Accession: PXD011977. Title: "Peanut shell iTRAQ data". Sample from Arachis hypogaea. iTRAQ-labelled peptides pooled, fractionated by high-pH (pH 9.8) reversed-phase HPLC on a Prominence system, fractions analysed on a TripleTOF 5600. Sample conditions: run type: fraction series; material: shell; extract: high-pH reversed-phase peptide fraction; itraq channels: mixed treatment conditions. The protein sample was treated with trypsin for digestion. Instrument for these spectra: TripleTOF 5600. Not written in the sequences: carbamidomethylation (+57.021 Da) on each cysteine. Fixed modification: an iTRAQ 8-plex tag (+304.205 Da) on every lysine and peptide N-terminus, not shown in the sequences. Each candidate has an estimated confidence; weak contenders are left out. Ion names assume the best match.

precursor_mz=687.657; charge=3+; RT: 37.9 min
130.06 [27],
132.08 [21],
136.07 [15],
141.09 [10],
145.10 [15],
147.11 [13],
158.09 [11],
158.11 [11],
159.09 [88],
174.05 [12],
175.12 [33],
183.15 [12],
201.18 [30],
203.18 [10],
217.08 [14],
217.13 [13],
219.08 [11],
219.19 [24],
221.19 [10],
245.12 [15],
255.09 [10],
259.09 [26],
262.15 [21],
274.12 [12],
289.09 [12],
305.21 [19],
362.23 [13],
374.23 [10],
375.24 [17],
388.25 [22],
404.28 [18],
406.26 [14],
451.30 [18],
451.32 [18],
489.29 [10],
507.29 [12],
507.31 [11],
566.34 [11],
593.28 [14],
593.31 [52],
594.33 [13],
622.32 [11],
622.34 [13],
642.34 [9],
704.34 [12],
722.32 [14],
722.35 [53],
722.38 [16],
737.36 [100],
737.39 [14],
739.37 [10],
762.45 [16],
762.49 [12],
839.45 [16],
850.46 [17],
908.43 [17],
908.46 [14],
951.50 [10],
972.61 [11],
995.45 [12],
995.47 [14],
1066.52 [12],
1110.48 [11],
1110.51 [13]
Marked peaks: 175.12 y1 +R | 262.15 y2 +S | 375.24 y3 +I | 593.31 y5 +SM | 722.35 y6 +E | 908.43 y7 +W | 995.45 y8 +S | 1110.48 y9 +D | 406.26 b1 +T | 507.31 b2 +T | 622.34 b3 +N[Deamidated] | 737.36 b4 +D | 850.46 b5 +I | 951.50 b6 +T | 1066.52 b7 +D | 245.12 y2-NH3 | 704.34 y6-H2O | 489.29 b2-H2O | 217.08 TN[Deamidated] internal | 219.08 SM internal | 274.12 SW internal | 159.09 immonium W
Likeliest peptide: TTN[Deamidated]DITDSWESMISR (0.99)
Calculated monoisotopic mass: 2059.9675 Da
Explained intensity: 47%
Protein match: Alpha-galactosidase (Ahy_B04g071539, A0A444ZKY7)
Position in protein: 225-239
Species: Arachis hypogaea